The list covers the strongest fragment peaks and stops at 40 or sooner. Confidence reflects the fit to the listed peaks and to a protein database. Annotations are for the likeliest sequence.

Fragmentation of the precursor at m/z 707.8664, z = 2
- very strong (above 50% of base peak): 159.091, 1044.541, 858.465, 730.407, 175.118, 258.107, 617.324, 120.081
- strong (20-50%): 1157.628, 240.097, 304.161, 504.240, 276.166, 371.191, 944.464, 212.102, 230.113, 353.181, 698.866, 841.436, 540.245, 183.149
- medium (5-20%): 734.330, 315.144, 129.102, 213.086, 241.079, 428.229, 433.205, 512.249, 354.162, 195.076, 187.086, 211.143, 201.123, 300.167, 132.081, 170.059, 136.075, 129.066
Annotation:
W immonium 159.091
y1 175.118
a2 230.113
b2-H2O 240.097
b2-NH3 241.079
b2 258.107
y2 304.161
internal-WQ 315.144
b3-H2O 353.181
b3-NH3 354.162
b3 371.191
internal-LWQ 428.229
y3 433.205
y4 504.240
b4-NH3 540.245
y5 617.324
parent-H2O^2 698.866
y6 730.407
y7-NH3 841.436
y7 858.465
y8 1044.541
y9 1157.628
Best match: QELWQLLAEER (99%)
Modifications: none | Molecular formula: C63H99N17O20 | Calculated mass: 1413.7252 Da | Error: -4.9 ppm | Share of listed intensity explained: 72% | Bond coverage: 9 of 10 | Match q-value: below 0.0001 | Source protein: tRNA-splicing endonuclease subunit Sen54 (Tsen54, Q8C2A2) | Location: 60-70 | Stretches of unproven order: Q1-E2

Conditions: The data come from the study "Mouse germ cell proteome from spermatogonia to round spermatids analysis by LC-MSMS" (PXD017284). Sample origin: Mus musculus. The sample: material: male germ cells; fraction: fraction 1. The protease here was trypsin. Peptides were fragmented with HCD and the spectra were recorded on Q Exactive HF.